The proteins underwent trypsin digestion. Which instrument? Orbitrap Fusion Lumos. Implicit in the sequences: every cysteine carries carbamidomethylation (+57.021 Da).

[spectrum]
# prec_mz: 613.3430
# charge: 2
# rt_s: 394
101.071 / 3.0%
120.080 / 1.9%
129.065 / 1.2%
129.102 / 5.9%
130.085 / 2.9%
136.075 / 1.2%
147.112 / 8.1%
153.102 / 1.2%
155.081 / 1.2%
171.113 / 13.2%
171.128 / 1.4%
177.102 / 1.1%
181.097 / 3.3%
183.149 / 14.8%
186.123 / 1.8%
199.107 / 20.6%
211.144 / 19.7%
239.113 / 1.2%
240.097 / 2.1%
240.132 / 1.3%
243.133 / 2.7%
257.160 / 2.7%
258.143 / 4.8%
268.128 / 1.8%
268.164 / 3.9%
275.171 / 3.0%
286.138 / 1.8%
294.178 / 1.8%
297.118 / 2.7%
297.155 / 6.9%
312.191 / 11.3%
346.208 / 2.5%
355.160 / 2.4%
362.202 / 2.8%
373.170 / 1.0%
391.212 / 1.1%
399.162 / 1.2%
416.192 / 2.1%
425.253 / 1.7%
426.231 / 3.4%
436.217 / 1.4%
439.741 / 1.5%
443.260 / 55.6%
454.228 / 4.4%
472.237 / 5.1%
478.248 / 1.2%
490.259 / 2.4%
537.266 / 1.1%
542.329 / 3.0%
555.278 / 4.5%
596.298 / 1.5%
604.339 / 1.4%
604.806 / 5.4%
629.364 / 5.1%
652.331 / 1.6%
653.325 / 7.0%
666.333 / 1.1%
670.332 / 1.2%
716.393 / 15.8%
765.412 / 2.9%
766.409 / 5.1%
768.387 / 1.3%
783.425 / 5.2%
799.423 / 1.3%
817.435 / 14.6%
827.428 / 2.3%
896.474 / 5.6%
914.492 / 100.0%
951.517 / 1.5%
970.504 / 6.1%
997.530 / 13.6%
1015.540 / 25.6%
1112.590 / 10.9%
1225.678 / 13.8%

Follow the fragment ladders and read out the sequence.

The precursor ion at m/z 613.3430 carries charge 2+, so its neutral mass is 1224.671 Da.

Beginning at water plus a proton (19.018), read the y ions from the C-terminus:
y1 147.112: +128.094 = K
y2 275.171: +128.059 = Q
y3 346.208: +71.037 = A
y4 443.260: +97.052 = P
y5 542.329: +99.069 = V
y6 629.364: +87.035 = S
y7 716.393: +87.029 = S
y8 817.435: +101.042 = T
y9 914.492: +97.057 = P
y10 1015.540: +101.048 = T
y11 1112.590: +97.050 = P
Last y ion to MH+: 113.09 = L/I

Reading from the N-terminal end, the b series starts at a proton (1.007):
b2 211.144: +210.137 = a gap that could be L/I + P
b3 312.191: +101.047 = T
b 783.425: +471.234 = a gap of unknown composition
b 951.517: +168.092 = a gap that could be A + P
From the last b ion to the whole peptide (MH+, less water): 256.15 = a gap that could be K + Q

Sequence matched: LPTPTSSVPAQK (theoretical mass 1224.671 Da). Caveat: nothing in these steps tells L from I.

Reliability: confident, 99%
Fragment assignments:
y1	147.112
y2	275.171
y3	346.208
y4	443.260
y5	542.329
y6	629.364
y7	716.393
y8	817.435
y9	914.492
y10	1015.540
y11	1112.590
b2	211.144
b3	312.191
b8	783.425
b10	951.517
y1-H2O	129.102
y1-NH3	130.085
y2-H2O	257.160
y2-NH3	258.143
y4-H2O	425.253
y4-NH3	426.231
y8-H2O	799.423
y9-H2O	896.474
y10-H2O	997.530
b3-H2O	294.178
b8-H2O	765.412
a2	183.149
prec-H2O 2+	604.339
prec	1225.678
int. PT-CO	171.113
int. PT-H2O	181.097
int. PT	199.107
int. PTS-H2O	268.128
int. VPA	268.164
int. PTS	286.138
int. PAQ	297.155
int. PTSS	373.170
int. PTSSV	472.237
immonium Q	101.071